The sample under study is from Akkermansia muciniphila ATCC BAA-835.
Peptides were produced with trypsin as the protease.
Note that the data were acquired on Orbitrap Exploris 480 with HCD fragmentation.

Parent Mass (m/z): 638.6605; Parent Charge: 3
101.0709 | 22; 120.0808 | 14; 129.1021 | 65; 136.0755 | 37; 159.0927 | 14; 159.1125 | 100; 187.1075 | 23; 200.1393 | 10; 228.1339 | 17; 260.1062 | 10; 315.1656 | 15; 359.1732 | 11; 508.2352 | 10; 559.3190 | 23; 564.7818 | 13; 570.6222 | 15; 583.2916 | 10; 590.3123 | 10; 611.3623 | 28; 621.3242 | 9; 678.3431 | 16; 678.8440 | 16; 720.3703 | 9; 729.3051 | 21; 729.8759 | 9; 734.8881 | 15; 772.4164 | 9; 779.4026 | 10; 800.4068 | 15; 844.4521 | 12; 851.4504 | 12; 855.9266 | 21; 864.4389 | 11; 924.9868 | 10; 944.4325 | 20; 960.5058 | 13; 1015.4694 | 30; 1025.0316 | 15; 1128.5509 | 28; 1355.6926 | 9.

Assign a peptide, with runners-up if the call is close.
  SVQMINILASKGYMGCAK (prob. 0.99)

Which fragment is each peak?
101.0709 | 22 imm(Q); 120.0808 | 14 ?; 129.1021 | 65 y(1)-H2O; 136.0755 | 37 imm(Y); 159.0927 | 14 ?; 159.1125 | 100 a(2); 187.1075 | 23 b(2); 200.1393 | 10 y(2)-H2O; 228.1339 | 17 int VQ; 260.1062 | 10 int QM; 315.1656 | 15 b(3); 359.1732 | 11 int VQM; 508.2352 | 10 y(10) 2+; 559.3190 | 23 ?; 564.7818 | 13 y(11) 2+; 570.6222 | 15 ?; 583.2916 | 10 ?; 590.3123 | 10 ?; 611.3623 | 28 ?; 621.3242 | 9 y(12) 2+; 678.3431 | 16 y(13) 2+; 678.8440 | 16 y(13) 2+ isotope; 720.3703 | 9 ?; 729.3051 | 21 y(7); 729.8759 | 9 ?; 734.8881 | 15 y(14) 2+; 772.4164 | 9 ?; 779.4026 | 10 ?; 800.4068 | 15 y(15) 2+; 844.4521 | 12 ?; 851.4504 | 12 ?; 855.9266 | 21 y(16)-NH3 2+; 864.4389 | 11 y(16) 2+; 924.9868 | 10 ?; 944.4325 | 20 y(9); 960.5058 | 13 ?; 1015.4694 | 30 y(10); 1025.0316 | 15 ?; 1128.5509 | 28 y(11); 1355.6926 | 9 y(13).

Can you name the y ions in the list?
y7, y9, y10, y11, y12, y13, y14, y15 and y16.